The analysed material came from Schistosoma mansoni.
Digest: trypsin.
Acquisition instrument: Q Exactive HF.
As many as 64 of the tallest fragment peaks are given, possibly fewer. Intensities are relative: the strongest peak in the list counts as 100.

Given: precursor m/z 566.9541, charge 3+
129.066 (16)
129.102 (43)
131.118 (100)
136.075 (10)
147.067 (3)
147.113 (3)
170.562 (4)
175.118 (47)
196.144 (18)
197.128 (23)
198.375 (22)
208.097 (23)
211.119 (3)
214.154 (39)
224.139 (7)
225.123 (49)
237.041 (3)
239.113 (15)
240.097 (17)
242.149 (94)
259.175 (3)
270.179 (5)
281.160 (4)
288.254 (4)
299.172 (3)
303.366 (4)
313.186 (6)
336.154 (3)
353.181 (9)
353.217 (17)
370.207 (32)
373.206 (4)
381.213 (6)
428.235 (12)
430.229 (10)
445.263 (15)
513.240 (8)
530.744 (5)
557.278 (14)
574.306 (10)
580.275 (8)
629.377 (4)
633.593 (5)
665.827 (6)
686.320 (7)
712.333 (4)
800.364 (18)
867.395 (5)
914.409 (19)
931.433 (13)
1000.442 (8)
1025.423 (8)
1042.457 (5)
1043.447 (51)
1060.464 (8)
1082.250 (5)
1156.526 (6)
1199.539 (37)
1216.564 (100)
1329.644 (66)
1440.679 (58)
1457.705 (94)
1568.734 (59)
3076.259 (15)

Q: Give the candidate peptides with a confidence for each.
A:
- LQQIGVENNEENRR | 0.99

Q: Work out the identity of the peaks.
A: 1216.564 -> y10 | 1457.705 -> y12 | 242.149 -> b2 | 1329.644 -> y11 | 1568.734 -> y13-NH3 | 1440.679 -> y12-NH3 | 1043.447 -> y8-NH3 | 225.123 -> b2-NH3 | 175.118 -> y1 | 214.154 -> a2 | 1199.539 -> y10-NH3 | 370.207 -> b3 | 914.409 -> y7-NH3 | 800.364 -> y6-NH3 | 445.263 -> y3 | 557.278 -> y4-NH3 | 931.433 -> y7 | 428.235 -> y3-NH3 | 574.306 -> y4 | 353.181 -> b3-NH3 | 580.275 -> y9²⁺ | 686.320 -> y5-NH3 | 224.139 -> b2-H2O | 270.179 -> internal IGV | 530.744 -> y8²⁺ | 1042.457 -> y8-H2O | 299.172 -> internal QIG

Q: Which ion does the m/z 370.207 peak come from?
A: m/z: 370.207 | Ion: b3 | Description: the first 3 residues (LQQ), charge 1+